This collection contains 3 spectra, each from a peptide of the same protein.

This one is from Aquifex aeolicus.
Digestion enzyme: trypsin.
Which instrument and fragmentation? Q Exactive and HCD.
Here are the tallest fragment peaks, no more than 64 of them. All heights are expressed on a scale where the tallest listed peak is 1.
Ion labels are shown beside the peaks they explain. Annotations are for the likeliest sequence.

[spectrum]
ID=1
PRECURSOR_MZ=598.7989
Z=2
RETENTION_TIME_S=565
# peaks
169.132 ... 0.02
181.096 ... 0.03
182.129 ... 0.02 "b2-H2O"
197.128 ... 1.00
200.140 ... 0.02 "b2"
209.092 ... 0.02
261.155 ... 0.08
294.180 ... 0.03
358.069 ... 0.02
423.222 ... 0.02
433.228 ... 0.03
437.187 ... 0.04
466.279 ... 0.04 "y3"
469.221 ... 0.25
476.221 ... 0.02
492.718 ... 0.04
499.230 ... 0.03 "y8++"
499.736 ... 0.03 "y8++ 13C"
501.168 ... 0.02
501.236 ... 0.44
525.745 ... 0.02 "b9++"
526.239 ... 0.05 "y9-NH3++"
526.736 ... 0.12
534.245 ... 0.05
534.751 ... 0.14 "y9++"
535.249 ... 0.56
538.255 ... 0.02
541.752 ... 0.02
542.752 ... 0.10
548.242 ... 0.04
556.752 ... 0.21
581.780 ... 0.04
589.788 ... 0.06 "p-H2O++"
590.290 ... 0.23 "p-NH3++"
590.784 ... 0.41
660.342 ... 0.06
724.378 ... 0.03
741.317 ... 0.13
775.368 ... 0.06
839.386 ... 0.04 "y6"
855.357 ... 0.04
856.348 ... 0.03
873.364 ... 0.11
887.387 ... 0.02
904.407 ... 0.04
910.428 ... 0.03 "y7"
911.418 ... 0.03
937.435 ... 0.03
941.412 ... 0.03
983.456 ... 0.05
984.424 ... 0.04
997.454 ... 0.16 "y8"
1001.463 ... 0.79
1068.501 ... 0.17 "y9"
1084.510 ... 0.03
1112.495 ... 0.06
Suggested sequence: KASADEEYRK
Confidence: 99%

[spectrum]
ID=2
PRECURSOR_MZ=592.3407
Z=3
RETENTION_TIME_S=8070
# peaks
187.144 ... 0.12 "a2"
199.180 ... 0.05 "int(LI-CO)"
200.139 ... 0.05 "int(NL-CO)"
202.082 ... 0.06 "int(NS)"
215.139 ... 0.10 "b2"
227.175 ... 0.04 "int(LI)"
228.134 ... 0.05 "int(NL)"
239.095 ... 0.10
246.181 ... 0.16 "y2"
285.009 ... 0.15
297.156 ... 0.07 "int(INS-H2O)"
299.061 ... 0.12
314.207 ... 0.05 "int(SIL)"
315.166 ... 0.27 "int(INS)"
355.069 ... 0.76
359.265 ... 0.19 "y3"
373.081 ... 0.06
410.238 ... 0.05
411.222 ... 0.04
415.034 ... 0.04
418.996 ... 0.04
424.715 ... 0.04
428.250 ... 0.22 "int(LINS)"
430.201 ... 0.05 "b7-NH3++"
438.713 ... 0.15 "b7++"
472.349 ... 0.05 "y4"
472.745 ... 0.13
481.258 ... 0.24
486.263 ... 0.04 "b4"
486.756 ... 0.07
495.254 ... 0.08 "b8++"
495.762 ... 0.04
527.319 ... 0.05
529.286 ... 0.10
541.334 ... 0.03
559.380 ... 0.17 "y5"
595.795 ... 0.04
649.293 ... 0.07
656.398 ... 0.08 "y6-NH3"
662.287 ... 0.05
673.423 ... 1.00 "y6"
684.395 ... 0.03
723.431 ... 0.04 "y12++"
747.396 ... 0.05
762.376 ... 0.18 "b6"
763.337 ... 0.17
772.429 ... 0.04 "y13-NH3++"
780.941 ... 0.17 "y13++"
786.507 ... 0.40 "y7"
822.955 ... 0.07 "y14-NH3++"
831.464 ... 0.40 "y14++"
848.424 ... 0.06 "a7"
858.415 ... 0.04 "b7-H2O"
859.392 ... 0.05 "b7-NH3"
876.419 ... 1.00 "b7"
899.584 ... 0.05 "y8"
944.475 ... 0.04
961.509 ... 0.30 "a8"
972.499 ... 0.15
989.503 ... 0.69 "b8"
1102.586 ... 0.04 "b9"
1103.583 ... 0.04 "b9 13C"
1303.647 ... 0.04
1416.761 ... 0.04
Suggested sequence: ITDRFENLINSILVK
Confidence: 99%

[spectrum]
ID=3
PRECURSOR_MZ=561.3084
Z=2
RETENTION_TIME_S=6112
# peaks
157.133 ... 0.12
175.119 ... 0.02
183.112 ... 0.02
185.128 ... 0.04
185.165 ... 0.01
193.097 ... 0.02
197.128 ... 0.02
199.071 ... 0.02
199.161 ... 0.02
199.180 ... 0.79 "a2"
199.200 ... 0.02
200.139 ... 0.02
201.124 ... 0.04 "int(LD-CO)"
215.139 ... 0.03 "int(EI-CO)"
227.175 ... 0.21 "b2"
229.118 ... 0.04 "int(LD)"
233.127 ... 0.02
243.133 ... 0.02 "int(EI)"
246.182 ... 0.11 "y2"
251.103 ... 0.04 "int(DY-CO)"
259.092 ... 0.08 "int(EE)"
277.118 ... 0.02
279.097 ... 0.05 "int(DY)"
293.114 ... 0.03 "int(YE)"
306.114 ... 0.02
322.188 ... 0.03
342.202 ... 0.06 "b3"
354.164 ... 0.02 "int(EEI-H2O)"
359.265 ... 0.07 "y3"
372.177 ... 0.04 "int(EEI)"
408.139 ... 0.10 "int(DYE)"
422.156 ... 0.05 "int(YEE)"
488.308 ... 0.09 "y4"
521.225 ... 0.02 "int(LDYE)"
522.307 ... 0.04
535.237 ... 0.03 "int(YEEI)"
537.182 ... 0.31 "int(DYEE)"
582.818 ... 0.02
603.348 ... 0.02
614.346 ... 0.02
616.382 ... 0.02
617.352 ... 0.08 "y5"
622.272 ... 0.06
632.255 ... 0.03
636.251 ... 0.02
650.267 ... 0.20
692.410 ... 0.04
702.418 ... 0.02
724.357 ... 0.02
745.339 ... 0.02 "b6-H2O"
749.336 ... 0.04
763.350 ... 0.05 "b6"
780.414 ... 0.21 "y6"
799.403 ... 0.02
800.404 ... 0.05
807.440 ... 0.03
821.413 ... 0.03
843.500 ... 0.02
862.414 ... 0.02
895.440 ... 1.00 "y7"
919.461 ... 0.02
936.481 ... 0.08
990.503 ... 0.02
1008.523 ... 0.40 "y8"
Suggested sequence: ILDYEEIVK
Confidence: 99%

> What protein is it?
GDP-mannose:di-myo-inositol-1,3'-phosphate beta-1,2-mannosyltransferase (mds, O67214).

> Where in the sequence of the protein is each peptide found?
ILDYEEIVK (236-244), KASADEEYRK (312-321), ITDRFENLINSILVK (339-353).

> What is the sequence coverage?
The sequence coverage is 34 of 356 residues, equal to 10%.